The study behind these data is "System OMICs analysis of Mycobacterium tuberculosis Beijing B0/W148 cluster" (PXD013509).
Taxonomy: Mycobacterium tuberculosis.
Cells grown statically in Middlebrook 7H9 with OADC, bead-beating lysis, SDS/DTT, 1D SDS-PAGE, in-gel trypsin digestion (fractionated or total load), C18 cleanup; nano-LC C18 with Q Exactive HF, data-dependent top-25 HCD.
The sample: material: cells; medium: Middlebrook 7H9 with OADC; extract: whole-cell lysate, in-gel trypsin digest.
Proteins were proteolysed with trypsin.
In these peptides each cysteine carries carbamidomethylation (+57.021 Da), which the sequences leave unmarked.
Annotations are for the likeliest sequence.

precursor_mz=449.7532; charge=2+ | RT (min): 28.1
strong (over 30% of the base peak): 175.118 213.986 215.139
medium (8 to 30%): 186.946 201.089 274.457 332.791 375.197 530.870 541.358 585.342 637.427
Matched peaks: 175.118 [y1 +R], 375.197 [y3 +AE], 585.342 [y5 +PL], 201.089 [b2 +EA]
Proposed peptides:
- EALPLAER	near certain
Modifications: none
Precursor error: -0.1 ppm
Intensity explained: 30%
Backbone bonds with an ion: 4 of 7
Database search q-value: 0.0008
Neutral mass: 897.492 Da
Stretches of unproven order: E1-A2, P4-L5, A6-E7